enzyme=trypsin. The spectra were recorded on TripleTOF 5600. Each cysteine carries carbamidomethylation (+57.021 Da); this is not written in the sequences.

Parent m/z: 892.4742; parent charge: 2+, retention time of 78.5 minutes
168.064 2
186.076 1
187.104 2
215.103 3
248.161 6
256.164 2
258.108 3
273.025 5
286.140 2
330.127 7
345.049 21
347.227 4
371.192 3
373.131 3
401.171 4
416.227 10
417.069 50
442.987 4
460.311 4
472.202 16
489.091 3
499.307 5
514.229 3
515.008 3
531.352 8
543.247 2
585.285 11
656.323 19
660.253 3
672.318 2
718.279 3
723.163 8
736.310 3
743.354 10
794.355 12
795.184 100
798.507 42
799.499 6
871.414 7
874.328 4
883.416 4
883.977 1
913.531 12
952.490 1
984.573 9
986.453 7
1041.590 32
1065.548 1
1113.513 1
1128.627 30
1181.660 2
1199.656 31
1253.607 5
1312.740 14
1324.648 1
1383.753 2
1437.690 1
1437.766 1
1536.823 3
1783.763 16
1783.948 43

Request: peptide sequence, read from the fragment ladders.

Neutral mass 1782.934 Da (precursor m/z 892.4742, 2+).

y series from the C-terminal end, starting value H2O + H+ (19.018):
y2 248.161: +229.143 = a gap that fits K + T (order open)
y3 347.227: +99.066 = V
y4 460.311: +113.084 = L/I
y5 531.352: +71.041 = A
y? 798.507: +267.155 = a gap (residues unknown)
y? 913.531: +115.024 = D
y? 984.573: +71.042 = A
y? 1041.590: +57.017 = G
y? 1128.627: +87.037 = S
y? 1199.656: +71.029 = A
y? 1312.740: +113.084 = L/I
Last y ion to whole peptide (MH+): 471.20 = a gap (residues unknown)

b ladder as read from the N-terminus, with a proton (1.007) as the base:
b2 215.103: +214.096 = a gap that fits D + V (order open)
b3 330.127: +115.024 = D
b4 401.171: +71.044 = A
b5 472.202: +71.031 = A
b6 585.285: +113.083 = L/I
b7 656.323: +71.038 = A
b8 743.354: +87.031 = S
b? 871.414: +128.060 = a gap that fits Q, or A + G (order open)
b? 986.453: +115.039 = D
b? 1253.607: +267.154 = a gap (residues unknown)
b? 1324.648: +71.041 = A

From these steps alone: {214.096}DAALASGAD{267.154}ALV{229.143}. I and L are not distinguished.

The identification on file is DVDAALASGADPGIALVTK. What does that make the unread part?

Gap 214.096 -> DV (214.095)
Gap 267.154 -> PGI (267.158)
Gap 229.143 -> TK (229.143)
Its calculated mass is 1782.936 Da, and the precursor gives 1782.934.

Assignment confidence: confident
Identified fragments: 187.104 (a2), 215.103 (b2), 248.161 (y2), 256.164 (internal-AAL), 258.108 (internal-DAA), 286.140 (internal-VDA), 330.127 (b3), 347.227 (y3), 371.192 (internal-DAAL), 401.171 (b4), 460.311 (y4), 472.202 (b5), 531.352 (y5), 585.285 (b6), 656.323 (b7), 743.354 (b8), 798.507 (y8), 871.414 (b10), 883.977 (precursor-NH3(2+)), 913.531 (y9), 984.573 (y10), 986.453 (b11), 1041.590 (y11), 1128.627 (y12), 1181.660 (y13-H2O), 1199.656 (y13), 1253.607 (b14), 1312.740 (y14), 1324.648 (b15), 1437.766 (y16-NH3), 1783.948 (precursor)